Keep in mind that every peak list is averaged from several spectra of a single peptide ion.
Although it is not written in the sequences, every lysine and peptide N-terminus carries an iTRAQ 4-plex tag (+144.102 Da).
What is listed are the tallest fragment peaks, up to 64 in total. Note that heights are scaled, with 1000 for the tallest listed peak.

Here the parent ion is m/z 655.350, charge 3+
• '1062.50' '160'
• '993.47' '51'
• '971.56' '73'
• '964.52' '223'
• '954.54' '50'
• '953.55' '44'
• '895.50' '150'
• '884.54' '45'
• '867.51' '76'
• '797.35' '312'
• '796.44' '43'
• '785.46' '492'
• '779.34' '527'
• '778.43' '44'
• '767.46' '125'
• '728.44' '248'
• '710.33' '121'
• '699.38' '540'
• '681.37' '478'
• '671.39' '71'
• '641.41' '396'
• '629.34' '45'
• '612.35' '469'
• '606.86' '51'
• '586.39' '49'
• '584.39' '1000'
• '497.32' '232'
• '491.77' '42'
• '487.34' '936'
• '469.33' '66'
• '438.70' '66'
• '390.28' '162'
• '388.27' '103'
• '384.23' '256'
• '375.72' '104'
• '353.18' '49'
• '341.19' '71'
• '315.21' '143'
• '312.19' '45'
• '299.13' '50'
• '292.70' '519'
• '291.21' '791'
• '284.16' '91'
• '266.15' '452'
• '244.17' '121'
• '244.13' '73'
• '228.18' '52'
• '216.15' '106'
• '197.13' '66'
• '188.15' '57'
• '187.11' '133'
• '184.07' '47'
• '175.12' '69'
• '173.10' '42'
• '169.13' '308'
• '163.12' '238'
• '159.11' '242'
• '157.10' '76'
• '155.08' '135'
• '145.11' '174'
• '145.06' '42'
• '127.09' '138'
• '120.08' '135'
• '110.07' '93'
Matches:
  AVS[Phospho]LDSPVSVGSGPPVK, probability 99%
Modified residues: phosphorylation on S3; Chemical formula: C78[13C]6H143N20[15N]2O29P; Calculated mass: 1963.0271 Da; Share of listed intensity explained: 83%; Bonds covered: 13 of 16; Residues whose order the peaks leave open: S3-D5, P7-V8
Assignments: 127.09 [int(GP-CO)] | 145.06 [int(GS)] | 145.11 [whole tag] | 155.08 [int(GP)] | 157.10 [int(VG)] | 159.11 [int(VS-CO)] | 169.13 [int(PV-CO)] | 187.11 [int(VS)] | 188.15 [a1] | 197.13 [int(PV)] | 216.15 [b1] | 244.13 [int(SVG)] | 244.17 [y3(2+)] | 266.15 [int(SPV-H2O)] | 284.16 [int(SPV)] | 291.21 [y1] | 292.70 [y4(2+)] | 299.13 [int(GSGP)] | 315.21 [b2] | 384.23 [b3-H3PO4] | 390.28 [y2] | 469.33 [y3-H2O] | 487.34 [y3] | 497.32 [b4-H3PO4] | 584.39 [y4] | 612.35 [b5-H3PO4] | 641.41 [y5] | 699.38 [b6-H3PO4] | 710.33 [b5] | 728.44 [y6] | 767.46 [y7-H2O] | 779.34 [b6-H2O] | 785.46 [y7] | 796.44 [b7-H3PO4] | 797.35 [b6] | 867.51 [y8-NH3] | 884.54 [y8] | 895.50 [b8-H3PO4] | 953.55 [y9-H2O] | 954.54 [y9-NH3] | 971.56 [y9] | 993.47 [b8] | 1062.50 [b9-H2O]

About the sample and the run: Source species: Mus musculus. Note that fragmentation was by HCD.